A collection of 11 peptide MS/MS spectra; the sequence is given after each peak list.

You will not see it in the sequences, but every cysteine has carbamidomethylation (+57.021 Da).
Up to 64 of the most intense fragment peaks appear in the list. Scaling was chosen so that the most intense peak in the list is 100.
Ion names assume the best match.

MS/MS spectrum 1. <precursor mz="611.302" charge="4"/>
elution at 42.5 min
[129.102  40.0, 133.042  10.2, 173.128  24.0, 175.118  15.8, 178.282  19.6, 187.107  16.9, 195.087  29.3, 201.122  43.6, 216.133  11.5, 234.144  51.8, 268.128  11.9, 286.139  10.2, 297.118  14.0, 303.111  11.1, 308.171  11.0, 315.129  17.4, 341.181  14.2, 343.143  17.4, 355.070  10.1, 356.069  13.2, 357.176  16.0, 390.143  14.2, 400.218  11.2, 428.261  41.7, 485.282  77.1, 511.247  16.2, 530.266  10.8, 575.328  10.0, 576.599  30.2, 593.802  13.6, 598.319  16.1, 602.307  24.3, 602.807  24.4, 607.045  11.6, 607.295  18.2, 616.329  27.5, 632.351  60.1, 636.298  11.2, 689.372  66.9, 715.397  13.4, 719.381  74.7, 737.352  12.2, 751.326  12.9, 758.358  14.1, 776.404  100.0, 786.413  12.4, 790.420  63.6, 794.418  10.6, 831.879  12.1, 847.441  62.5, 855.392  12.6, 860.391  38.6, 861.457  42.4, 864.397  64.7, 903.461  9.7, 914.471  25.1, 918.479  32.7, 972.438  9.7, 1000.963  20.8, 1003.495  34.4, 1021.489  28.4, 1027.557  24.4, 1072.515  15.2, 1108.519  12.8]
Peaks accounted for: y2 +SK = 234.144 | y5 +WTD = 636.298 | y6 +D = 751.326 | y12^2 = 758.358 | y14^2 +PD = 864.397 | y14^3 = 576.599 | y17^2 +SSV = 1000.963 | b6 = 616.329 | b7 +V = 715.397 | y1-H2O = 129.102 | y2-H2O = 216.133 | y14-H2O^2 = 855.392 | b6-H2O = 598.319 | prec-NH3^4 = 607.045 | prec-NH3^4 M+1 = 607.295
Potential peptides:
1. KVDVSSVPDHLKEQEDWTDSK, 0.90
Formula: C105H164N28O39; Order taken from the database: K1-V4, P8-D9, H10-E15, W17-D19, S20-K21

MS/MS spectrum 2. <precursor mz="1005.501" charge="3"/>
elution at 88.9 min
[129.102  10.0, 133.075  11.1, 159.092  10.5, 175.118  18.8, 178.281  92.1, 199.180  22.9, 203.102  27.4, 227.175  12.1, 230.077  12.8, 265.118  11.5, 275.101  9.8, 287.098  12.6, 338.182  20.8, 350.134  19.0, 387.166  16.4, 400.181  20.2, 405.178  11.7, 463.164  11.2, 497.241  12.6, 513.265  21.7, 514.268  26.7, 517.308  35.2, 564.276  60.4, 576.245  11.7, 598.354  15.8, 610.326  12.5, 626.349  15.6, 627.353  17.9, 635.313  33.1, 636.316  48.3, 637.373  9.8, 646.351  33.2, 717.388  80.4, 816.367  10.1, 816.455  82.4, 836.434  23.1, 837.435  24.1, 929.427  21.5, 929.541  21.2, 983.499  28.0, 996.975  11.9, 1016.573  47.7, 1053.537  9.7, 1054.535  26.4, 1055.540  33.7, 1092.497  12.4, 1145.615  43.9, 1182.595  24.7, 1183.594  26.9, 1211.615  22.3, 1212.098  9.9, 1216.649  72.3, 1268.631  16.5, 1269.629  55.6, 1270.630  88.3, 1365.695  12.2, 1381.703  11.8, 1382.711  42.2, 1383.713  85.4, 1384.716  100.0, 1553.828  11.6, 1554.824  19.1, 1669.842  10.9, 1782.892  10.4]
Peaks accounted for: y1 +R = 175.118 | y5 = 517.308 | y6 +E = 646.351 | y7 +A = 717.388 | y8 +V = 816.455 | y9 +L = 929.541 | y10 +S = 1016.573 | y11 +E = 1145.615 | y12 +A = 1216.649 | b3 +EYG = 350.134 | b2-H2O = 275.101 | b4-H2O = 463.164 | b5-H2O = 576.245 | a2 = 265.118
Potential peptides:
1. EYGMIYLGKDTNGENIAESLVAEGLATR, 0.90
Formula: C130H208N34O46S; Order taken from the database: E1-G3, M4-I16, G24-T27

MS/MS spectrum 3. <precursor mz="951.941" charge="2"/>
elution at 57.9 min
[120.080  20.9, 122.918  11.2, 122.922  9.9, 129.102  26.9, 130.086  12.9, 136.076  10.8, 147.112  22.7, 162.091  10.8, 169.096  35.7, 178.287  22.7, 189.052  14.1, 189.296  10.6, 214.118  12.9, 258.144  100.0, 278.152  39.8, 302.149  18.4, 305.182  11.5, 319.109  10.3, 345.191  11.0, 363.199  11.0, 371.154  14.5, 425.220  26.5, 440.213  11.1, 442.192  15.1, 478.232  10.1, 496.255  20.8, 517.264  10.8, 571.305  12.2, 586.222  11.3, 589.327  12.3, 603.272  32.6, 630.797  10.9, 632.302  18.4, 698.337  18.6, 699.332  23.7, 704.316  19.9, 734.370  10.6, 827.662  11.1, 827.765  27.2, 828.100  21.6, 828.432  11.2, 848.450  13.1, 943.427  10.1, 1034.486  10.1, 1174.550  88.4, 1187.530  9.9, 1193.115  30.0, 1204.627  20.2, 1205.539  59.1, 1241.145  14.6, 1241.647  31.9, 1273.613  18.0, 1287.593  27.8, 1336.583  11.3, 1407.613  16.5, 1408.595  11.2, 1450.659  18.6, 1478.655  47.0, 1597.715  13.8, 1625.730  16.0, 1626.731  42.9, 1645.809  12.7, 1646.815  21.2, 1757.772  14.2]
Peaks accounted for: y1 +K = 147.112 | y2 +M = 278.152 | y3 +F = 425.220 | y4 +A = 496.255 | y6 +MA = 698.337 | b10 = 1205.539 | b10^2 = 603.272 | b11 +M = 1336.583 | b12 +A = 1407.613 | b12^2 = 704.316 | b13 +A = 1478.655 | b14 +F = 1625.730 | y1-H2O = 129.102 | y1-NH3 = 130.086 | b10-H2O = 1187.530 | a13 = 1450.659 | prec-NH3^2 = 943.427 | immonium F = 120.080 | immonium Y = 136.076
Potential peptides:
1. LAEQAERYEDMAAFMK, 0.90
Formula: C82H127N21O27S2; Order taken from the database: L1-D10

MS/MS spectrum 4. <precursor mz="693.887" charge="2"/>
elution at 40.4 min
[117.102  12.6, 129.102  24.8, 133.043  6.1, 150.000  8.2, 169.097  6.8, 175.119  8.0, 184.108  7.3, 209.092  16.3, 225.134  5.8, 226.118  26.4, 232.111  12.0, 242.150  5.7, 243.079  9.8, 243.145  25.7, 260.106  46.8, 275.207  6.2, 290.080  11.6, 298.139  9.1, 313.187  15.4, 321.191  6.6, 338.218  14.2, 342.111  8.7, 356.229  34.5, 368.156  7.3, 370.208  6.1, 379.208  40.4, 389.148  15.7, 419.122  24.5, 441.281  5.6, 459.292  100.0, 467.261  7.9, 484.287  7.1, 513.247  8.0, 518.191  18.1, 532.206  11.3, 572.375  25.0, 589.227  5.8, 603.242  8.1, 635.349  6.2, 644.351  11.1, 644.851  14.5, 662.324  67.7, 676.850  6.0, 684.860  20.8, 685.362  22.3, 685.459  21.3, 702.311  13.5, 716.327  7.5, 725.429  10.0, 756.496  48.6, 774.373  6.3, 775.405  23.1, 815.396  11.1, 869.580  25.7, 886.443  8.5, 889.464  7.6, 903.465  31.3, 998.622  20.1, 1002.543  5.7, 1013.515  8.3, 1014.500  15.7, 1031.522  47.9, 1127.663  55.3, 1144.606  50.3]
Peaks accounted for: y2 +KK = 275.207 | y4 +PS = 459.292 | y5 +I = 572.375 | y6 +I = 685.459 | y7 +A = 756.496 | y8 +I = 869.580 | y9 +E = 998.622 | y10 +E = 1127.663 | y11^2 +C = 644.351 | b2 +VC = 260.106 | b3 +E = 389.148 | b4 +E = 518.191 | b6 +IA = 702.311 | b7 +I = 815.396 | y1-H2O = 129.102 | y4-H2O = 441.281 | y11-H2O^2 = 635.349 | a2 = 232.111 | internal PSK = 313.187 | internal CEE = 419.122 | internal CEEI = 532.206 | immonium C(cam) = 133.043 | y11^2 M+1 = 644.851
Potential peptides:
1. VCEEIAIIPSKK, 0.99
Formula: C61H107N15O19S; Order taken from the database: P9-S10

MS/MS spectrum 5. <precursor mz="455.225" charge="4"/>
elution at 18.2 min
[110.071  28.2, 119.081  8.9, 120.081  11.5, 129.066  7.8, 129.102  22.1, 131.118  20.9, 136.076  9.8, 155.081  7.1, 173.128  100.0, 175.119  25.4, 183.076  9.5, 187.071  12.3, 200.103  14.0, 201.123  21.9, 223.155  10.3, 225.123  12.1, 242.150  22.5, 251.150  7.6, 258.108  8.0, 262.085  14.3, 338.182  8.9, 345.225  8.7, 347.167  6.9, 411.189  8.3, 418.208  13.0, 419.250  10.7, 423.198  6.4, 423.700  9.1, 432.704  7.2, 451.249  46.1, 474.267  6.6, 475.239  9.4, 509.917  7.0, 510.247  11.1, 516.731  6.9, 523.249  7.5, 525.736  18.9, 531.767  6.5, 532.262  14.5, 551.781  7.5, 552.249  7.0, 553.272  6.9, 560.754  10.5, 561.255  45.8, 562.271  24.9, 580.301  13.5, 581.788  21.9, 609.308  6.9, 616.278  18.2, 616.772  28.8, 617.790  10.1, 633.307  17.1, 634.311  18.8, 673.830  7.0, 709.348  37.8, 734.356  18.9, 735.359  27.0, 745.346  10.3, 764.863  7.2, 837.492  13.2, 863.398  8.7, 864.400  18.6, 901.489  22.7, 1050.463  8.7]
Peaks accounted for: y1 +R = 175.119 | y3 +VA = 345.225 | y4 +E = 474.267 | y13^3 = 523.249 | b2 +HI = 251.150 | a2 = 223.155 | immonium H = 110.071 | immonium Y = 136.076
Potential peptides:
1. HIAEDSDRKYEEVAR, 0.90
Formula: C76H120N24O28; Order taken from the database: H1-I2, A3-E11, V13-A14

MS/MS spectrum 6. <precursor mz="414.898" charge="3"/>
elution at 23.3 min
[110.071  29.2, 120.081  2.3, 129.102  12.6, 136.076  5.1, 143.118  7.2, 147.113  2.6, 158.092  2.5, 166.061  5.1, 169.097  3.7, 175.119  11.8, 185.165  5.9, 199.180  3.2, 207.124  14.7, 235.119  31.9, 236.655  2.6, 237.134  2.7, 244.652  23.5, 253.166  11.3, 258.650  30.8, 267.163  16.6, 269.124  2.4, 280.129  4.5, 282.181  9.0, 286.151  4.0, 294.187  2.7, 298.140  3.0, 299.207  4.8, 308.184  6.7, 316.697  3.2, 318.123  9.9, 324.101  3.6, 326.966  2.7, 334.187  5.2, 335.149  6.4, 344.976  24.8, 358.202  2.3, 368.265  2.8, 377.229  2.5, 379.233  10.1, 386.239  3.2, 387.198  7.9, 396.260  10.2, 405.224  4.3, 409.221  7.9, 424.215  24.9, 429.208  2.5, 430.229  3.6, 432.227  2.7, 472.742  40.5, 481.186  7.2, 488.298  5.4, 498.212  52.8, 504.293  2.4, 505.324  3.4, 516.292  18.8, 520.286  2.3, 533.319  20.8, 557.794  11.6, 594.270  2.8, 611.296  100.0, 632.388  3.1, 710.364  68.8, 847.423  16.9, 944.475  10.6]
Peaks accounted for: y1 +R = 175.119 | y2 +C = 335.149 | y3 +Y = 498.212 | y4 +I = 611.296 | y5 +V = 710.364 | y6 +H = 847.423 | y6^2 = 424.215 | y7 +P = 944.475 | y7^2 = 472.742 | y9^2 +GL = 557.794 | b3 +KGL = 299.207 | b4 +P = 396.260 | b5 +H = 533.319 | b5^2 = 267.163 | b6 +V = 632.388 | b6^2 = 316.697 | y1-NH3 = 158.092 | y2-NH3 = 318.123 | y3-NH3 = 481.186 | y4-NH3 = 594.270 | b2-NH3 = 169.097 | b3-NH3 = 282.181 | b4-NH3 = 379.233 | b5-NH3 = 516.292 | b5-NH3^2 = 258.650 | b6-NH3^2 = 308.184 | a4 = 368.265 | a5 = 505.324 | prec-NH3^3 = 409.221 | internal PH-CO = 207.124 | internal PH = 235.119 | internal HV = 237.134 | internal YC = 324.101 | internal PHV = 334.187 | internal GLPH = 405.224 | immonium H = 110.071 | immonium Y = 136.076
Potential peptides:
1. KGLPHVIYCR, 0.99
Formula: C56H91N17O13S; Order taken from the database: G2-L3

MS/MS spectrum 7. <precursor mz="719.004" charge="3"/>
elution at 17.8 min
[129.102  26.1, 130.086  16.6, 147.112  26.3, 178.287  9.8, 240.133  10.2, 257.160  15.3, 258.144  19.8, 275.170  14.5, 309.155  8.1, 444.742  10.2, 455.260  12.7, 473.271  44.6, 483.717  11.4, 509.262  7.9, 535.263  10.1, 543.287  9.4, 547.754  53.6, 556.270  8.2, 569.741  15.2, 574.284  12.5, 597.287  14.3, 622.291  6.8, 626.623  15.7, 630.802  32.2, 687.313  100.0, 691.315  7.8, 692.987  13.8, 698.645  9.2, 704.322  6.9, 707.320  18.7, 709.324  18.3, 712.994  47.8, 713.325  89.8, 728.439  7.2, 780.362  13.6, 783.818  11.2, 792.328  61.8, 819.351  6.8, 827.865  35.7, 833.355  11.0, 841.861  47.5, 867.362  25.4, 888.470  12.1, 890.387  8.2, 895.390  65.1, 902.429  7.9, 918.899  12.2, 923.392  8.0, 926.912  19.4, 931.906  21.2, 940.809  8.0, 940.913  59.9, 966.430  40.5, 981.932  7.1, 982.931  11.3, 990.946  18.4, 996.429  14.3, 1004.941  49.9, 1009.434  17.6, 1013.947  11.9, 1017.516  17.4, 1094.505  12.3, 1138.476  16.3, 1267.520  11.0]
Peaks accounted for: y1 +K = 147.112 | y2 +Q = 275.170 | y4 +PT = 473.271 | y6 +RV = 728.439 | y7 +C = 888.470 | y7^2 = 444.742 | y8 +E = 1017.516 | y8^2 = 509.262 | y10^2 +NE = 630.802 | b4 = 535.263 | b5 +S = 622.291 | b6 +S = 709.324 | b7 +A = 780.362 | b8 +D = 895.390 | b9 +N = 1009.434 | b10 +E = 1138.476 | b10^2 = 569.741 | b11 +E = 1267.520 | b13^2 +CR = 792.328 | b14^2 +V = 841.861 | b15^2 +P = 890.387 | b16^2 +T = 940.913 | b17^2 +Q = 1004.941 | y1-H2O = 129.102 | y1-NH3 = 130.086 | y2-H2O = 257.160 | y2-NH3 = 258.144 | y4-H2O = 455.260 | y17-H2O^2 = 990.946 | b6-H2O = 691.315 | b13-NH3^2 = 783.818 | b14-NH3^2 = 833.355 | b16-H2O^2 = 931.906 | b17-NH3^2 = 996.429 | prec-H2O^3 = 712.994 | prec-NH3^3 = 713.325
Potential peptides:
1. RYTNSSADNEECRVPTQK, 0.90
Formula: C86H139N29O34S; Order taken from the database: R1-N4

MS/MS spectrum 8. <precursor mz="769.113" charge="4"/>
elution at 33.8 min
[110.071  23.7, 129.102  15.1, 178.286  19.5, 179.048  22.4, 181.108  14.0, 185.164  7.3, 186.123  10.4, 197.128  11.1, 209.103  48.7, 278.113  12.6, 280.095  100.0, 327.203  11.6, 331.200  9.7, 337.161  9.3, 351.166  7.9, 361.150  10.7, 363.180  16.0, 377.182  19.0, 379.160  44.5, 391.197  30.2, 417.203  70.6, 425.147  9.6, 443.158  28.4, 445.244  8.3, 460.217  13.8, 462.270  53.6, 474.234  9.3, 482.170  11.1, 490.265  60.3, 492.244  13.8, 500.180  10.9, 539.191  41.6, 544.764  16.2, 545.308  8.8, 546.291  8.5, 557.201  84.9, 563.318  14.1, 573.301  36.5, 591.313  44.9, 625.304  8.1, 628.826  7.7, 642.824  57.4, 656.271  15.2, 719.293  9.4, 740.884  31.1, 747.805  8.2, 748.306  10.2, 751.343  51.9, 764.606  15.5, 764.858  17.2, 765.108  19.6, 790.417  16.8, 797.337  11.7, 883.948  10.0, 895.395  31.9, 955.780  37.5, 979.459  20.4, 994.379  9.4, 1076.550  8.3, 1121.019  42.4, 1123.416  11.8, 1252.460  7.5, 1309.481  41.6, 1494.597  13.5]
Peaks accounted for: y3 +GMR = 363.180 | y8 = 994.379 | y9 +E = 1123.416 | y10 +E = 1252.460 | y11 +G = 1309.481 | y12^2 +K = 719.293 | y13 +G = 1494.597 | y13^2 = 747.805 | y14^2 +V = 797.337 | y16^2 +PV = 895.395 | y21^2 = 1121.019 | y28^3 = 955.780 | y29^3 +A = 979.459 | b2 +HA = 209.103 | b4 +GA = 337.161 | b9^2 = 417.203 | b12^2 +PTG = 544.764 | b14^2 +PV = 642.824 | b16^2 +PV = 740.884 | b17^2 +V = 790.417 | b18^3 +G = 546.291 | a2 = 181.108 | prec-H2O^4 = 764.606 | prec-NH3^4 = 764.858 | immonium H = 110.071 | y13^2 M+1 = 748.306 | prec-NH3^4 M+1 = 765.108
Potential peptides:
1. HAGAPARGDPTGPVPVVGKGEEEEEEDGMR, 0.90
Formula: C127H201N39O48S; Order taken from the database: G3-A4, P5-D9, P10-G12, P13-V14, P15-V16, E23-D27, G28-R30

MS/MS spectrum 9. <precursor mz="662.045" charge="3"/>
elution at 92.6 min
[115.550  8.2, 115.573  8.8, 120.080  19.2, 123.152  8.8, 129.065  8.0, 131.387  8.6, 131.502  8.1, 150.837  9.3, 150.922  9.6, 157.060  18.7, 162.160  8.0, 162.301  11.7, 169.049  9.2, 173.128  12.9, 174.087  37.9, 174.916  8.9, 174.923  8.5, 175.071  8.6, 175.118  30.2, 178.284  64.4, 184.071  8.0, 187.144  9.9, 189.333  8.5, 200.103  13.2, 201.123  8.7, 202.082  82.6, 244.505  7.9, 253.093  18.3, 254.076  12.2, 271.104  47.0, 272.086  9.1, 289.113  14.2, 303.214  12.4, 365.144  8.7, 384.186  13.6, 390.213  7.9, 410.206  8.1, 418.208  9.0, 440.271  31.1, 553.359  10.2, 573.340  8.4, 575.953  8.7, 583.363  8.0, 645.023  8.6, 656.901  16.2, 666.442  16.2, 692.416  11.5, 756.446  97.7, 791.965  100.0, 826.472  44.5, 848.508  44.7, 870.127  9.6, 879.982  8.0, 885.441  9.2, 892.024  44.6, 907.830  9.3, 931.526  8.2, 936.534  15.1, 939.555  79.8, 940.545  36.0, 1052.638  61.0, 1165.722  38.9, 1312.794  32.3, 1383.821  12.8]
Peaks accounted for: y1 +R = 175.118 | y2 +K = 303.214 | y3 +H = 440.271 | y4 +L = 553.359 | y5 +L = 666.442 | y6 +C = 826.472 | y7 +L = 939.555 | y8 +L = 1052.638 | y9 +L = 1165.722 | y9^2 = 583.363 | y10 +F = 1312.794 | y10^2 = 656.901 | y11 +A = 1383.821 | y11^2 = 692.416 | y13^2 +GA = 756.446 | y14^2 +A = 791.965 | y15^2 +L = 848.508 | y16^2 +S = 892.024 | b2 +NS = 202.082 | b3 +S = 289.113 | b2-H2O = 184.071 | b3-H2O = 271.104 | b3-NH3 = 272.086 | b4-H2O = 384.186 | a2 = 174.087 | internal AG = 129.065 | internal SS-H2O = 157.060 | internal SL-CO = 173.128 | internal SS = 175.071 | internal AGA = 200.103 | internal SL = 201.123 | immonium F = 120.080
Potential peptides:
1. NSSLAGAAFLLLCLLHKR, 0.99
Formula: C89H150N26O23S; Order taken from the database: N1-S2, G6-A7

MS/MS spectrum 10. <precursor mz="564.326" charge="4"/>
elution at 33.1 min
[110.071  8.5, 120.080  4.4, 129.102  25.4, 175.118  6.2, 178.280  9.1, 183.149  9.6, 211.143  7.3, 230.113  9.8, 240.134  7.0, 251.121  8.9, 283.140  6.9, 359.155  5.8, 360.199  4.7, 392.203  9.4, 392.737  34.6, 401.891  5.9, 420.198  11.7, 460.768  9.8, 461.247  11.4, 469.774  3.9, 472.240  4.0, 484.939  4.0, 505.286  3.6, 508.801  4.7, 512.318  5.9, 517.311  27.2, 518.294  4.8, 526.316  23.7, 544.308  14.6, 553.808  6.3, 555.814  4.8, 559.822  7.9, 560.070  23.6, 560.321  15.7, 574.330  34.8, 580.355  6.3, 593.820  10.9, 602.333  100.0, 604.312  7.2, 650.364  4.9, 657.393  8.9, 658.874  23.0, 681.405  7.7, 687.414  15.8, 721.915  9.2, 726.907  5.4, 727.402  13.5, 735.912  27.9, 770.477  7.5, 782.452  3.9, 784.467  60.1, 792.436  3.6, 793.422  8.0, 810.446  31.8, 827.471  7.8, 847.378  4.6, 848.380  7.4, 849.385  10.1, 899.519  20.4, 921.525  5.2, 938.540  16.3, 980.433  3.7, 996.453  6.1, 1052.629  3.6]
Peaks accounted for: y1 +R = 175.118 | y3 +GQ = 360.199 | y4 +T = 461.247 | y5 +L = 574.330 | y6 +L = 687.414 | y7 +P = 784.467 | y7^2 = 392.737 | y8 +H = 921.525 | y10^2 +AN = 553.808 | y11^2 +P = 602.333 | y11^3 = 401.891 | y12^2 +L = 658.874 | b5 = 580.355 | b6 +T = 681.405 | b7 +E = 810.446 | b8 +K = 938.540 | b8^2 = 469.774 | b9^2 +L = 526.316 | b13^2 = 735.912 | y11-NH3^2 = 593.820 | y12-NH3^2 = 650.364 | b7-H2O = 792.436 | b7-NH3 = 793.422 | b8-H2O^2 = 460.768 | b9-H2O^2 = 517.311 | b13-H2O^2 = 726.907 | b13-NH3^2 = 727.402 | a7 = 782.452 | prec-H2O^4 = 559.822 | prec-NH3^4 = 560.070 | internal LP-CO = 183.149 | internal LP = 211.143 | internal PAN = 283.140 | internal PANH = 420.198 | immonium H = 110.071 | prec-NH3^4 M+1 = 560.321
Potential peptides:
1. QVRPVTEKLPANHPLLTGQR, 0.99
Formula: C99H168N32O28; Order taken from the database: Q1-V5, A11-N12, G18-Q19

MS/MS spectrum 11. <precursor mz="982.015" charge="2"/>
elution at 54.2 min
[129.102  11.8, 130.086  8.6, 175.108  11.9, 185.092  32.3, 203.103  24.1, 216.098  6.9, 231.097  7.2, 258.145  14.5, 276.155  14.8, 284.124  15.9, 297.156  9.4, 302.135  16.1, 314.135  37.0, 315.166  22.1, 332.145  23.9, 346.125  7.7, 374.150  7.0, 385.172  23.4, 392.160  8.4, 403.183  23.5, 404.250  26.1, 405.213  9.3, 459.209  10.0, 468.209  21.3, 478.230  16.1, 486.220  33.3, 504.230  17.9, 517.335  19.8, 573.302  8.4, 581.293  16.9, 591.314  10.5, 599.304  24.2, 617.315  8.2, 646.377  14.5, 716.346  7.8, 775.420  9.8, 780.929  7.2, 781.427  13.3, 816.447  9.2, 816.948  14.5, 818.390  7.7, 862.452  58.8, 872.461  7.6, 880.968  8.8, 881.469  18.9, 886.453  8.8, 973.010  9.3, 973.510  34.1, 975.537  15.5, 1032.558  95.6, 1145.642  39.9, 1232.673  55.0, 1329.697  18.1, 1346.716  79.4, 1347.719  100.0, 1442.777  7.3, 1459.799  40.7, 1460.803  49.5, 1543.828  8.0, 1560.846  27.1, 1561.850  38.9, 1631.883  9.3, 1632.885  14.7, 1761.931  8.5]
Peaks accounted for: y2 +EK = 276.155 | y3 +K = 404.250 | y4 +L = 517.335 | y5 +E = 646.377 | y6 +E = 775.420 | y7 +S = 862.452 | y8 +I = 975.537 | y9 +G = 1032.558 | y10 +L = 1145.642 | y11 +S = 1232.673 | y12 +N = 1346.716 | y13 +L = 1459.799 | y14 +T = 1560.846 | y14^2 = 780.929 | y15 +A = 1631.883 | y15^2 = 816.447 | y16^2 +E = 880.968 | b2 +TT = 203.103 | b3 +E = 332.145 | b4 +A = 403.183 | b5 +T = 504.230 | b6 +L = 617.315 | b8 +NS = 818.390 | y1-H2O = 129.102 | y1-NH3 = 130.086 | y2-H2O = 258.145 | y12-NH3 = 1329.697 | y13-NH3 = 1442.777 | y14-NH3 = 1543.828 | y16-NH3^2 = 872.461 | b2-H2O = 185.092 | b3-H2O = 314.135 | b4-H2O = 385.172 | b5-H2O = 486.220 | b6-H2O = 599.304 | a2 = 175.108 | prec-H2O^2 = 973.010 | prec-NH3^2 = 973.510 | internal TE = 231.097 | internal TEA-H2O = 284.124 | internal LNS-H2O = 297.156 | internal TEA = 302.135 | internal LNS = 315.166 | internal SEE = 346.125 | internal ISEE = 459.209 | y14^2 M+1 = 781.427 | y15^2 M+1 = 816.948 | y12 M+1 = 1347.719 | y13 M+1 = 1460.803 | y14 M+1 = 1561.850 | y15 M+1 = 1632.885
Potential peptides:
1. TTEATLNSLGISEELKEK, 0.99
Formula: C83H143N21O33; Order taken from the database: E17-K18

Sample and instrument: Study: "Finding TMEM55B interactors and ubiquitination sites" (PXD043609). The sample material stems from Homo sapiens. The sample: strain: U2OS; material: cells; genotype: overexpression of TMEM55B-GFP; extract: GFP immunoprecipitation, gel bands. The protease here was trypsin. The fragmentation method was HCD, and the measurements were made on Orbitrap Fusion Lumos.